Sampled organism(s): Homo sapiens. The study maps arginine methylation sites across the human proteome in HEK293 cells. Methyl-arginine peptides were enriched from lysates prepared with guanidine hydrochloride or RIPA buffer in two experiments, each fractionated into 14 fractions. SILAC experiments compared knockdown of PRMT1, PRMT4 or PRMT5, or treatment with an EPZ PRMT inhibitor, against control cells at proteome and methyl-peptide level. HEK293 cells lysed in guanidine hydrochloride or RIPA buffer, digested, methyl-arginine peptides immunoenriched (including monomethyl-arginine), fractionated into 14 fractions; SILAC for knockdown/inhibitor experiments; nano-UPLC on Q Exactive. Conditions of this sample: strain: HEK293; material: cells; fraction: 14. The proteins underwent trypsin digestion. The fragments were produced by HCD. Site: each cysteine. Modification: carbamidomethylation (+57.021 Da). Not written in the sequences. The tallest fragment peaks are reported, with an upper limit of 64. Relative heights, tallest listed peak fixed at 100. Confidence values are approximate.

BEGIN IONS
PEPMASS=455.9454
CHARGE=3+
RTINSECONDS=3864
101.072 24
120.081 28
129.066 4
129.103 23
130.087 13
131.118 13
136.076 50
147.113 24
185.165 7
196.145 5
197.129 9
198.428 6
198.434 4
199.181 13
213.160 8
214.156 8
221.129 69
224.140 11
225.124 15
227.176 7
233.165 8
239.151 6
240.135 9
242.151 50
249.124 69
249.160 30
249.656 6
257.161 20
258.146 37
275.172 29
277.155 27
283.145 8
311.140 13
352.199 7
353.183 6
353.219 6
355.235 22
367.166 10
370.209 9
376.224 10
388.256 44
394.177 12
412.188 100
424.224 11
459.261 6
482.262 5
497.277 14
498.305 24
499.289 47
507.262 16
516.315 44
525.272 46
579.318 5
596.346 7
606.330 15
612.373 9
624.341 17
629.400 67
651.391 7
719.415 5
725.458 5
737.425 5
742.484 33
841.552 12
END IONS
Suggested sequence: TFYLVLLQLQK
Confidence: high, 99%
Formula: C67H108N14O16
Calculated mass: 1364.8068 Da
Share of listed intensity explained: 88%
Bond coverage: 9 of 10
Source protein: Charged multivesicular body protein 7 (CHMP7, Q8WUX9)
Protein positions: 196-206
Order taken from the database: T1-F2
Ions assigned:
b3 412.188
a2 221.129
b2 249.124
y5 629.400
imm(Y) 136.076
internal LQ 242.151
y4-NH3 499.289
b4 525.272
y3 388.256
y4 516.315
y2-NH3 258.146
y6 742.484
internal YL-CO 249.160
y2 275.172
imm(F) 120.081
internal YL 277.155
imm(Q) 101.072
y4-H2O 498.305
y1 147.113
y1-H2O 129.103
internal LLQ 355.235
y2-H2O 257.161
b5 624.341
b4-H2O 507.262
b5-H2O 606.330
a4 497.277
internal LL-CO 199.181
internal FY 311.140
y1-NH3 130.087
y7 841.552
b3-H2O 394.177
internal FYL 424.224
internal YLV 376.224
internal QLQ 370.209
y5-NH3 612.373
internal LQ-CO 214.156
internal FY-CO 283.145
internal LV 213.160
internal LV-CO 185.165
a5 596.346
internal LL 227.176
y6-NH3 725.458
b6 737.425
b6-H2O 719.415